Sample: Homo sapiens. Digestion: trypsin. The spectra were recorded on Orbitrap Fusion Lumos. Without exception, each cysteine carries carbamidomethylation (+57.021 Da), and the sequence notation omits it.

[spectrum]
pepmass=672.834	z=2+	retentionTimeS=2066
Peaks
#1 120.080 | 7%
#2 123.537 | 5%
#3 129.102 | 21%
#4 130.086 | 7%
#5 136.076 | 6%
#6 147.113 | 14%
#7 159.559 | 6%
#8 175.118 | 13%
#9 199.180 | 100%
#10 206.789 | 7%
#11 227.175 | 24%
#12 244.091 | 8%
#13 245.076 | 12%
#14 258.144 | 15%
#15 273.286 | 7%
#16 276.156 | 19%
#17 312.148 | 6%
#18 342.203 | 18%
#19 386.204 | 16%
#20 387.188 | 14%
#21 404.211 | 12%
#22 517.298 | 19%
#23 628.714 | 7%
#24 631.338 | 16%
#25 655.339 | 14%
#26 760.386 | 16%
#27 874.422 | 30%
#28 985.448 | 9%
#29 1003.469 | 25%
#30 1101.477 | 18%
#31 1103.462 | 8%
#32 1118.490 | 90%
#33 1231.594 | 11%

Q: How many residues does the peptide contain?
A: The peptide is 11 residues long.

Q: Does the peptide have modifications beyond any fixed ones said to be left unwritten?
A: Negative.

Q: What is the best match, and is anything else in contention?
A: LLDENENLQEK
Confidence: confident, 99%
Runners-up: none found

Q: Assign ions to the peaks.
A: 199.180 -> a2; 1118.490 -> y9; 874.422 -> y7; 1003.469 -> y8; 227.175 -> b2; 129.102 -> y1-18; 517.298 -> y4; 276.156 -> y2; 1101.477 -> y9-17; 342.203 -> b3; 631.338 -> y5; 386.204 -> y3-18; 760.386 -> y6; 258.144 -> y2-18; 147.113 -> y1; 387.188 -> y3-17; 404.211 -> y3; 245.076 -> int DE; 1231.594 -> y10; 985.448 -> y8-18; 244.091 -> int EN; 130.086 -> y1-17

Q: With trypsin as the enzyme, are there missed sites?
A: Missed sites: 0.